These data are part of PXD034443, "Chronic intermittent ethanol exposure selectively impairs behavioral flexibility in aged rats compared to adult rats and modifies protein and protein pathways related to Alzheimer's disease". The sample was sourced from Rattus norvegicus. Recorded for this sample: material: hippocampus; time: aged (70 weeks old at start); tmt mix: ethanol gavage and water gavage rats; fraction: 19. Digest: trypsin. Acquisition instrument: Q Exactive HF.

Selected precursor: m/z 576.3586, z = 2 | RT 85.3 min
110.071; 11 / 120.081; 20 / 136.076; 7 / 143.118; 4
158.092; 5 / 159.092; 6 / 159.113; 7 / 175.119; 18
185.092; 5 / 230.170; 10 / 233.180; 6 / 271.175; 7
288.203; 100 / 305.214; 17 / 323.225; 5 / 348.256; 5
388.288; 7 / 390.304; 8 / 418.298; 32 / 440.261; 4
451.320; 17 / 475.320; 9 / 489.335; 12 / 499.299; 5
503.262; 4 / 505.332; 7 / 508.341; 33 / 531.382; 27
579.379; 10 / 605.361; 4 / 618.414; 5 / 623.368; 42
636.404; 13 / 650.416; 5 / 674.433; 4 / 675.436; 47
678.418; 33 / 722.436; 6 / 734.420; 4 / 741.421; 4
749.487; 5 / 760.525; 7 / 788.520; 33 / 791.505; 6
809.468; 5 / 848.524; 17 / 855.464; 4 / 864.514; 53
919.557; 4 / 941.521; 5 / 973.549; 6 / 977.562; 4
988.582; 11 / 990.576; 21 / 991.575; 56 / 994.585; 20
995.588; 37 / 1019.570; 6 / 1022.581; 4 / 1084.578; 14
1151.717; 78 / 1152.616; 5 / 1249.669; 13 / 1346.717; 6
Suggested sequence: (+304.21)-LAFLDLR
Chance of being right: 0.50
Alternative assignments: (+304.21)-LAFIDLR, 0.50
Leucine and isoleucine cannot be told apart here.
Annotation (best match): 175.12 = y1+; 288.20 = y2+; 734.42 = y6+; 418.30 = b1+; 489.34 = b2+; 636.40 = b3+; 749.49 = b4+; 864.51 = b5+; 158.09 = y1-NH3+; 271.18 = y2-NH3+; 390.30 = a1+; 1151.72 = precursor+; 120.08 = imm(F); 305.21 = tag ion